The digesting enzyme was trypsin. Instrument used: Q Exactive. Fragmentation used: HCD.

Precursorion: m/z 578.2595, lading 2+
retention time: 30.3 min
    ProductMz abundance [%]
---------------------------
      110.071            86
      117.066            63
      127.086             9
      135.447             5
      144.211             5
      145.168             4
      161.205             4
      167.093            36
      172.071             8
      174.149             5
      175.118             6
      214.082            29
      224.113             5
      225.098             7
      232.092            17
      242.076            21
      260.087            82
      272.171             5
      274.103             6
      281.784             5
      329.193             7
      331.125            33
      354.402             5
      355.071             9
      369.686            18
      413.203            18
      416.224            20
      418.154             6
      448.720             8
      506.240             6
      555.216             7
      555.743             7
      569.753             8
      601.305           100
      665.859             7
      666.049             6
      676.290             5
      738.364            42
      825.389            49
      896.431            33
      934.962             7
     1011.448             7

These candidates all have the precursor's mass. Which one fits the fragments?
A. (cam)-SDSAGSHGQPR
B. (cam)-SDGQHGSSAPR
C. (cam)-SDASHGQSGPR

It is C, (cam)-SDASHGQSGPR. Matched b and y ion counts: 10 for A, 7 for B and 17 for C.

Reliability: 90%
Peak assignments: 175.118 = y1, 272.171 = y2, 329.193 = y3, 416.224 = y4, 601.305 = y6, 738.364 = y7, 369.686 = y7++, 825.389 = y8, 413.203 = y8++, 896.431 = y9, 448.720 = y9++, 1011.448 = y10, 506.240 = y10++, 260.087 = b2, 331.125 = b3, 418.154 = b4, 555.216 = b5, 242.076 = b2-H2O, 117.066 = a1, 232.092 = a2, 569.753 = parent-NH3++, 225.098 = internal SH, 274.103 = internal DAS, 110.071 = imm H